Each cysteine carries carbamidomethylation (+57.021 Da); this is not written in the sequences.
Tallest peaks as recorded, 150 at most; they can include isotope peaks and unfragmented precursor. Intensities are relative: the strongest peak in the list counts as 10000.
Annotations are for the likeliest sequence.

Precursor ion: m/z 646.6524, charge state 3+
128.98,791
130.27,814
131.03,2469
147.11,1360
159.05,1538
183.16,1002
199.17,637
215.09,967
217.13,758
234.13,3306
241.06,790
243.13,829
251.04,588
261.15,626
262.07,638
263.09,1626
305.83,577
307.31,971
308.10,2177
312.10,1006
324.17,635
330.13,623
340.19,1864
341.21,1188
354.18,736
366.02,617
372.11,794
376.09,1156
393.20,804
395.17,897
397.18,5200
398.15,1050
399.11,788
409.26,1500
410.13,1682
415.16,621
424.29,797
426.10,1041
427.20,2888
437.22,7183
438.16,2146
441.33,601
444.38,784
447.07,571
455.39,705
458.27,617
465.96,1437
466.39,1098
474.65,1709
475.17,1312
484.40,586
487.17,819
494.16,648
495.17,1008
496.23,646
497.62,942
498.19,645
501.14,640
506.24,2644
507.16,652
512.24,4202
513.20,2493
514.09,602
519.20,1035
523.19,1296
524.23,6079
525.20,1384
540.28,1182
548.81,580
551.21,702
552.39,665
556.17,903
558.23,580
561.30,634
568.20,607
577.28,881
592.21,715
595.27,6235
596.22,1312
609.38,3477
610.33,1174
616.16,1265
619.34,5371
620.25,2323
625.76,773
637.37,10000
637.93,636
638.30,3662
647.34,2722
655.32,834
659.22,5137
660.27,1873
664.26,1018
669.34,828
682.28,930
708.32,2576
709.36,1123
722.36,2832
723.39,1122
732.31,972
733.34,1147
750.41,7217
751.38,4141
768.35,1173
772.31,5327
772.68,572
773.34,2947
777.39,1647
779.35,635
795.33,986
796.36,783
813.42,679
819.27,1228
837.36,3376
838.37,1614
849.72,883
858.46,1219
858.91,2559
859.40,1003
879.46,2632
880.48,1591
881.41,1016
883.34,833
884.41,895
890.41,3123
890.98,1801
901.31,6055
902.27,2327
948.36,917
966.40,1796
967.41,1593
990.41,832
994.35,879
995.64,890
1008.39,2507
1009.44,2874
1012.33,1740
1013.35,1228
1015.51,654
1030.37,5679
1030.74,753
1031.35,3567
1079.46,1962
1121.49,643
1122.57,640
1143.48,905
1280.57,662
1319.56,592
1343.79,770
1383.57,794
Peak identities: 147.11 y1 +K, 234.13 y2 +S, 397.18 y3 +Y, 199.17 y3++, 512.24 y4 +D, 659.22 y5 +M[Oxidation], 330.13 y5++, 772.31 y6 +L, 901.31 y7 +E, 1030.37 y8 +E, 1143.48 y9 +L, 890.41 y15++, 159.05 b2 +GT, 595.27 b6, 682.28 b7 +S, 795.33 b8 +L, 519.20 b10++ +LE, 217.13 y2-NH3, 494.16 y4-H2O, 495.17 y4-NH3, 883.34 y7-H2O, 577.28 b6-H2O, 664.26 b7-H2O, 777.39 b8-H2O, 131.03 a2, 596.22 b6 isotope, 660.27 y5 isotope, 902.27 y7 isotope
Best match: GTPPLESLLEELM[Oxidation]DYSK
Match probability: 0.99
Elemental formula: C85H136N18O31S; Monoisotopic mass: 1936.9340 Da; Matched intensity: 27%; Cleavages seen: 12 of 16; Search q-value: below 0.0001; Measured neutral mass: 1936.935 Da; Stretches of unproven order: G1-T2, P3-E6

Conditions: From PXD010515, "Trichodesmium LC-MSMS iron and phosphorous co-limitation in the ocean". Sample from Trichodesmium erythraeum IMS101. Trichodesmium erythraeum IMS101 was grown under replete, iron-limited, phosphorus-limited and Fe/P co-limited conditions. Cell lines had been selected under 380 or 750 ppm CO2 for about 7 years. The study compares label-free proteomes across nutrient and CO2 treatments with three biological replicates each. Recorded for this sample: strain: IMS101. Proteins were cut into peptides with trypsin. For these measurements the instrument was Orbitrap Fusion. Expect fragment mass errors of up to 0.5 m/z.